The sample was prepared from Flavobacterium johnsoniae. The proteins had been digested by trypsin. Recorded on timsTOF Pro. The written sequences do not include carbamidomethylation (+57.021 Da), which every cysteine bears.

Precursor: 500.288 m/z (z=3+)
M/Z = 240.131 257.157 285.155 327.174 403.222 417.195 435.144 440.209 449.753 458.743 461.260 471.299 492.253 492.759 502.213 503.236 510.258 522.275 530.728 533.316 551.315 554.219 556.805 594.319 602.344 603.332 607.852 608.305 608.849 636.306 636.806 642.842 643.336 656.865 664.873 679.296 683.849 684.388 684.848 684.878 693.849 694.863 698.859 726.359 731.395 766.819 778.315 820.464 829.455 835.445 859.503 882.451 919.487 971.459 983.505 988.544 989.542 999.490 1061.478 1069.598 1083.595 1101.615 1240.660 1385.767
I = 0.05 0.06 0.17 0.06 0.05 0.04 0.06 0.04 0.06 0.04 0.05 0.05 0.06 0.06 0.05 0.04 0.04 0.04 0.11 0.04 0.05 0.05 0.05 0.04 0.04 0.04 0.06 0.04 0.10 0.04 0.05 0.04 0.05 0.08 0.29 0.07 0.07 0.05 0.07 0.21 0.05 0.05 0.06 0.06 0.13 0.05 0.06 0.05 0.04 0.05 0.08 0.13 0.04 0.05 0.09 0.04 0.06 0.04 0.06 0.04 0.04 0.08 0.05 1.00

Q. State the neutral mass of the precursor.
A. M = (m/z − 1.00728) × 3 = 1497.842 Da.

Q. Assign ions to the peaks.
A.
602.344,y5
731.395,y6
859.503,y7
988.544,y8
1101.615,y9
551.315,y9(2+)
607.852,y10(2+)
664.873,y11(2+)
1385.767,y12
285.155,b3
1083.595,y9-18
684.388,y12-18(2+)
684.878,y12-17(2+)
257.157,a3
502.213,int(EKED)

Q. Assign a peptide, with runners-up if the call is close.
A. IGNLLEKEDQIVK
P(correct): 99%
Another precursor seems to contribute: LTSTITGVEM(ox)FRK (3+, m/z 500.27): b4 403.222, y5 726.359, y7 882.451, y8 983.505